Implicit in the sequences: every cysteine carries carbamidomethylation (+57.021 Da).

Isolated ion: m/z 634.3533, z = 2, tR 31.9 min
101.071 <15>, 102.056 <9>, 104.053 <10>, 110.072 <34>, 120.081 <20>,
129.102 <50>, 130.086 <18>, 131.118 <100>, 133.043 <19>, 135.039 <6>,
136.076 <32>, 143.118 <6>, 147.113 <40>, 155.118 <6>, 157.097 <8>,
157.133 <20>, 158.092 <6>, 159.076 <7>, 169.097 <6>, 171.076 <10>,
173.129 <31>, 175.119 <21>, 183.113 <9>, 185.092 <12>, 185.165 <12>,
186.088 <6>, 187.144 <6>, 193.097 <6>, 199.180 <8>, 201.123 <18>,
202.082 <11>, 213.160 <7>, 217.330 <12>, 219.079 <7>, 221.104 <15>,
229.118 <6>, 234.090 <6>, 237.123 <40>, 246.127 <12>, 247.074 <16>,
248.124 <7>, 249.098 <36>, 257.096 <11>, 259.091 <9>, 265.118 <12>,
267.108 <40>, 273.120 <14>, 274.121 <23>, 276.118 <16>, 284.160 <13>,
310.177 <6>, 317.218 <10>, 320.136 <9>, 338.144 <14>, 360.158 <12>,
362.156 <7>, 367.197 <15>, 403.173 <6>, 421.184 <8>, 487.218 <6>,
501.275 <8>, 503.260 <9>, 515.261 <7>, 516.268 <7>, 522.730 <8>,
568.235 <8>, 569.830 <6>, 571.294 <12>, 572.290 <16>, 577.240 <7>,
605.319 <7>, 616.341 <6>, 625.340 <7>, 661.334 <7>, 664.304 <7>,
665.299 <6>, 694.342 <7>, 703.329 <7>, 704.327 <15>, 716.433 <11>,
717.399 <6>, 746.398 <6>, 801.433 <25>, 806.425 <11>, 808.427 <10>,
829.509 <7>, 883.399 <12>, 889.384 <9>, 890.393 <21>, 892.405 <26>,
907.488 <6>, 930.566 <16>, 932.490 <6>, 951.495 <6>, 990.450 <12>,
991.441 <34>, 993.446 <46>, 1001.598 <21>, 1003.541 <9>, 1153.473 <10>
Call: EHATLANTLGIK [high, 99%]
Molecular formula: C55H94N16O18
Theoretical neutral mass: 1266.6932 Da
Precursor mass error: -0.9 ppm
Share of listed intensity explained: 24%
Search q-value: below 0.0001
From protein: Elongation factor 1-alpha (QR46_4633, A0A132NMZ1)
Organism: Giardia duodenalis
Observed mass: 1266.692 Da
Fragment matches: y1-H2O 129.10; y1 147.11; b2 267.11; b2-H2O 249.10; imm. H 110.07; y10 1001.60; y1-NH3 130.09; y9 930.57; b3 338.14; y7 716.43; y3 317.22; a1 102.06; b3-H2O 320.14; b4-H2O 421.18; prec-H2O(2+) 625.34; y8 829.51; b9 951.50; y11(2+) 569.83

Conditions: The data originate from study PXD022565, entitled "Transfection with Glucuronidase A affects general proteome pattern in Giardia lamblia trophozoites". In terms of species, the sample is from Giardia duodenalis assemblage B. The proteins underwent trypsin digestion. Mass spectrometer: Q Exactive HF. Fragmentation method: HCD.